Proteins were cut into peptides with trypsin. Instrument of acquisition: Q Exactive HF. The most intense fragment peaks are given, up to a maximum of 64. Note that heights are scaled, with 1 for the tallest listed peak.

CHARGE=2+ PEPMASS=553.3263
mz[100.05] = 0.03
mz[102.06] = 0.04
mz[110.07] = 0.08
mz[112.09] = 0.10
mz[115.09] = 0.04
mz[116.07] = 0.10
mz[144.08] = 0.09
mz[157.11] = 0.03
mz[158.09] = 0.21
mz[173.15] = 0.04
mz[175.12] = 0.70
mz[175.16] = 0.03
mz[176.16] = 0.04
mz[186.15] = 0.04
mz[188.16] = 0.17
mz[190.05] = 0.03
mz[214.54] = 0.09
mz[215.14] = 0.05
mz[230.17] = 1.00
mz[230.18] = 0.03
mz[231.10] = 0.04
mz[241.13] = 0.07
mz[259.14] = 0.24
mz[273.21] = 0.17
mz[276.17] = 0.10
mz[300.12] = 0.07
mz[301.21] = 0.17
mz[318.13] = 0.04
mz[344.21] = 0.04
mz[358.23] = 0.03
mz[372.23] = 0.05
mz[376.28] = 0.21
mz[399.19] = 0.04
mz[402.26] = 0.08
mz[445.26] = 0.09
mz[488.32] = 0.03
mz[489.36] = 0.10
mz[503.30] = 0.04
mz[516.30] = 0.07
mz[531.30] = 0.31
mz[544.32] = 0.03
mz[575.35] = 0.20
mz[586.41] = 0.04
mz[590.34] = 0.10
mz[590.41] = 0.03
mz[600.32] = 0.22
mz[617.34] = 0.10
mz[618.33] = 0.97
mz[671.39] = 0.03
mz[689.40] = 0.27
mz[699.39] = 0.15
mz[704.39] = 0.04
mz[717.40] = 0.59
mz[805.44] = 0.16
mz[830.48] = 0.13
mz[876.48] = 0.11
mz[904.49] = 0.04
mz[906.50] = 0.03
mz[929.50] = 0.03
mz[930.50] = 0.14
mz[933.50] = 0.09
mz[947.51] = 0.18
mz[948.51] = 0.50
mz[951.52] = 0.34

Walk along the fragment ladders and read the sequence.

Precursor at m/z 553.3263 and 2+, hence neutral mass 1104.638 Da.

y series, reading in from the C-terminus, initial value water plus a proton (19.018):
y1 175.12: +156.10 = R
y2 276.17: +101.05 = T
y4 488.32: +212.15 = possibly L/I + V (order not shown)
y5 575.35: +87.03 = S
y6 704.39: +129.04 = E
y7 805.44: +101.05 = T
Final y -> MH+: 300.21 = A with the terminal +229.16

b ladder as read from the N-terminus, with a proton (1.007) as the base:
b1 301.21: +300.20 = A with the terminal +229.16
b2 402.26: +101.05 = T
b3 531.30: +129.04 = E
b4 618.33: +87.03 = S
b5 717.40: +99.07 = V
b6 830.48: +113.08 = L/I
Gap from the last b ion to MH+ - H2O: 257.15 = possibly R + T (order not shown)

Peptide: [+229.1629]-ATESVITR | calculated mass: 1104.634 Da. The steps do not tell L from I, so the letters chosen there are not shown by the ladders.

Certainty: almost certain, 99%
Annotated peaks:
mz,ion
102.06,immonium E
112.09,immonium R-17
157.11,y1-18
158.09,y1-17
175.12,y1
215.14,internal IT
230.17,cleaved tag
231.10,internal TE
259.14,y2-17
273.21,a1
276.17,y2
300.12,internal TES-18
301.21,b1
318.13,internal TES
372.23,y3-17
402.26,b2
488.32,y4
503.30,a3
531.30,b3
544.32,precursor-18(2+)
575.35,y5
590.34,a4
600.32,b4-18
618.33,b4
689.40,a5
699.39,b5-18
704.39,y6
717.40,b5
805.44,y7
830.48,b6